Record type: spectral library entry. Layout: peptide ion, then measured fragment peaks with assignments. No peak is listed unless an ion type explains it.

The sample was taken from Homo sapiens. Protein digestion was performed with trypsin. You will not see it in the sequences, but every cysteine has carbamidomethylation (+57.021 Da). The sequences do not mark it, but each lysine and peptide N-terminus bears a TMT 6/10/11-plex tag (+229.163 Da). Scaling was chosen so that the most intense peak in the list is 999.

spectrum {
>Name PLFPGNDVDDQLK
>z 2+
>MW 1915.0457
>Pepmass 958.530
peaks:
230.170  999 (whole tag)
376.275  312 (y1)
384.150  103 (internal PGND)
412.312  417 (a2)
440.307  913 (b2)
489.362  151 (y2)
559.380  390 (a3)
587.377  605 (b3)
617.419  337 (y3)
732.450  222 (y4)
847.468  57 (y5)
946.530  91 (y6)
970.520  117 (b7)
1184.615  38 (b9)
1299.631  100 (b10)
1329.694  393 (y10)
}
Estimated confidence: 0.99